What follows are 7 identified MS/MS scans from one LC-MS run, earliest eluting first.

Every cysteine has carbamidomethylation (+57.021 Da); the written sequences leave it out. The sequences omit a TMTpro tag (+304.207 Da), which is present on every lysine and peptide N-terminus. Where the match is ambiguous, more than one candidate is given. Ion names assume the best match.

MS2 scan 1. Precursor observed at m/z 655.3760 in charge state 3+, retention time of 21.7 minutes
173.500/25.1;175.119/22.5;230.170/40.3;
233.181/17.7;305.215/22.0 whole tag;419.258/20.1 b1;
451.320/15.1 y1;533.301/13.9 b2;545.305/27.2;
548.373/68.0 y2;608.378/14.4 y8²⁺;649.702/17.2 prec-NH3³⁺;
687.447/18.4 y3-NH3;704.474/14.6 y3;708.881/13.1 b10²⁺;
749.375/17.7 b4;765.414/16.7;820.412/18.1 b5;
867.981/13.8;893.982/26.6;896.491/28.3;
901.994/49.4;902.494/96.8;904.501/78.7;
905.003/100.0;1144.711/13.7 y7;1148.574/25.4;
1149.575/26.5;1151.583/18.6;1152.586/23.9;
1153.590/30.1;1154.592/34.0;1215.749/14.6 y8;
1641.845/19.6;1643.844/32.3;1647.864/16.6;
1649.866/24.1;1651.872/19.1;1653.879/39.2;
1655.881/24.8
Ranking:
1. NNSEANQVVRPK | 0.99
Theoretical neutral mass: 1963.1096 Da; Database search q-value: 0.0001

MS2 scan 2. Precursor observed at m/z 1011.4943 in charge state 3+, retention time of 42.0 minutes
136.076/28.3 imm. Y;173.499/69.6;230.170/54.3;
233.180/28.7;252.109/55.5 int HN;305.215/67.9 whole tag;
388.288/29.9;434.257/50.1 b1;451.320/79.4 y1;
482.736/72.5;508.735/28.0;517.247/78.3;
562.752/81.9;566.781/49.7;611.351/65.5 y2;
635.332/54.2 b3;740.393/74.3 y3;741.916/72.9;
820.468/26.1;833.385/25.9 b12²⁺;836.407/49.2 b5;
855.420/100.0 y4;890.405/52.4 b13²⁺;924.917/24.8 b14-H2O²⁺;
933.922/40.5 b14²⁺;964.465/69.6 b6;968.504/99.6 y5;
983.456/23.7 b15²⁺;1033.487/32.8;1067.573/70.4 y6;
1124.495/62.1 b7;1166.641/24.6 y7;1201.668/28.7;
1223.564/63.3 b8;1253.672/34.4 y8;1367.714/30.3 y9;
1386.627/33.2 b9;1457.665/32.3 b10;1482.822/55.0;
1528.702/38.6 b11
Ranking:
1. ESNSNQCVYAAHNSVVIDECK | 0.99
Theoretical neutral mass: 3031.4625 Da; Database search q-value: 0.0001

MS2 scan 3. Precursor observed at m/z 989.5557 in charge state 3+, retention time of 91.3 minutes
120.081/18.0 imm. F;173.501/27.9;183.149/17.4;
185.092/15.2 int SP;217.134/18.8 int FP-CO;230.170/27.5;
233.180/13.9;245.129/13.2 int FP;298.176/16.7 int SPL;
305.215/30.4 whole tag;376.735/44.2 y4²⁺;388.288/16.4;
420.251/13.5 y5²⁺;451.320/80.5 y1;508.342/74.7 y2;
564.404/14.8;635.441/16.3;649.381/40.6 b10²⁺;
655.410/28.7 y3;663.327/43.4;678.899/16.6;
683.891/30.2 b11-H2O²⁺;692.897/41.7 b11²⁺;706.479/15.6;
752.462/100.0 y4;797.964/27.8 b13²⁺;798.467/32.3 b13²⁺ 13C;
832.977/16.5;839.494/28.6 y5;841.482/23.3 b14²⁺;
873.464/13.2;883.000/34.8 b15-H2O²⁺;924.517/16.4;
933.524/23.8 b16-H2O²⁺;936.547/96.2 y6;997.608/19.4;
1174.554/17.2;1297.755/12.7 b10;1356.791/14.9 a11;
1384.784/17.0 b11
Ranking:
1. TRPGAVSPLNSPLSTTFPSPFGK | 0.90
Theoretical neutral mass: 2965.6522 Da; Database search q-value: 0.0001; Species: Rattus norvegicus

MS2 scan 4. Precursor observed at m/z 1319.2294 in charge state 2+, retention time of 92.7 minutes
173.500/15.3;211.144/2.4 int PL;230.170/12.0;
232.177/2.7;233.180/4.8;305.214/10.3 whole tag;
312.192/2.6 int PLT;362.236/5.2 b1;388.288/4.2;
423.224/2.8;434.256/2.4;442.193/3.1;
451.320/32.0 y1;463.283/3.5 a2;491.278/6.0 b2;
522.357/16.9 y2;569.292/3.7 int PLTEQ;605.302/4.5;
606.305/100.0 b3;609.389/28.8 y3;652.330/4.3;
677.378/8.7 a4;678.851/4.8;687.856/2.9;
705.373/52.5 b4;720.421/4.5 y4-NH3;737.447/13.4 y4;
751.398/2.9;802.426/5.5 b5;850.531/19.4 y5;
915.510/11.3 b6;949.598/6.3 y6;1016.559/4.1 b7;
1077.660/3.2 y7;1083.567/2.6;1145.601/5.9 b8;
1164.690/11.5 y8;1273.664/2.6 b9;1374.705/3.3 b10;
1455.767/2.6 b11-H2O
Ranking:
1. GEDVPLTEQTVSQVLQSAK | 0.99
Theoretical neutral mass: 2636.4518 Da; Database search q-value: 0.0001; Species: Rattus norvegicus

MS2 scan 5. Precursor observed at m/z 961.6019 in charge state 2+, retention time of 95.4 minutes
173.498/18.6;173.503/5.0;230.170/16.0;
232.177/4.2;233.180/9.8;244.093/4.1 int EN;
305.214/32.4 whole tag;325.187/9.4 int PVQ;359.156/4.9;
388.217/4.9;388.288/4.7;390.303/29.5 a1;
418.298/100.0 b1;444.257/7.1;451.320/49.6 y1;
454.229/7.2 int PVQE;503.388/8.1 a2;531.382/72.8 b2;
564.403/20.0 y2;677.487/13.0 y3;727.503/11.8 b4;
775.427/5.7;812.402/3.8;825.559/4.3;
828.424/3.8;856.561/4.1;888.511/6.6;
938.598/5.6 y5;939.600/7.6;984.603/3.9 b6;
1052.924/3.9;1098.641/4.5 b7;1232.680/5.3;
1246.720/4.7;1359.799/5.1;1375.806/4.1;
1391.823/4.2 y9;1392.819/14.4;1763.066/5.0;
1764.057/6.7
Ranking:
1. LLPVQENFLLK | 0.99
Theoretical neutral mass: 1921.1898 Da; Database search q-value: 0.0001

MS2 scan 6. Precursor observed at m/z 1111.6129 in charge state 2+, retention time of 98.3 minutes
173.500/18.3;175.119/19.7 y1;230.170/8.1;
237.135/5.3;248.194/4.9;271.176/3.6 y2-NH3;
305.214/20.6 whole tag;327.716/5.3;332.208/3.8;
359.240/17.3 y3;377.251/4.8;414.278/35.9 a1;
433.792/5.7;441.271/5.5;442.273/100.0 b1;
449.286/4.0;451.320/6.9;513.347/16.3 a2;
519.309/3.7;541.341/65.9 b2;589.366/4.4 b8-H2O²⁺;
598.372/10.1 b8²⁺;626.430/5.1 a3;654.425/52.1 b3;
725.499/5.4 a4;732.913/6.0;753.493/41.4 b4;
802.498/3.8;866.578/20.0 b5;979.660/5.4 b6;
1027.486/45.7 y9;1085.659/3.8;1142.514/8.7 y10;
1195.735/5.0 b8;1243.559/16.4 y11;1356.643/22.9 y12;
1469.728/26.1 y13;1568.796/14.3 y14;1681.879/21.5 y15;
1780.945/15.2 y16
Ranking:
1. HVLVILTDMSSYAEALR | 0.99
Theoretical neutral mass: 2221.2101 Da; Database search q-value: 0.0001

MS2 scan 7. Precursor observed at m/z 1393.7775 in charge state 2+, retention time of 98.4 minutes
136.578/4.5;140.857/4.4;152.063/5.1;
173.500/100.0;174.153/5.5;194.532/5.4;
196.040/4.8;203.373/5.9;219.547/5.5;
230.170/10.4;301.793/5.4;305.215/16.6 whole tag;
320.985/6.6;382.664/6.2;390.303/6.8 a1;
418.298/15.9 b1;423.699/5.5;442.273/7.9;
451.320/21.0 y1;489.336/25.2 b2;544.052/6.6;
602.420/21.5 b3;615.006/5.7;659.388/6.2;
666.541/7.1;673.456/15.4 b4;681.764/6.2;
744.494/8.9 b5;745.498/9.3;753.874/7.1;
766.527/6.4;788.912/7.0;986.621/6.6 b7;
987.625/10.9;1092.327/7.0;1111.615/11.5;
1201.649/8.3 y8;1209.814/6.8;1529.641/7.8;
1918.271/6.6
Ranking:
1. IAIAALEVLEEEHLAENADK | 0.90
Theoretical neutral mass: 2785.5359 Da; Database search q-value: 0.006; Species: Rattus norvegicus

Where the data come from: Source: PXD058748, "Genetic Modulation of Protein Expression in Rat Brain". The biological source of the sample is Rattus norvegicus. For digestion, trypsin was used. Note that the data were acquired on Orbitrap Fusion with HCD fragmentation.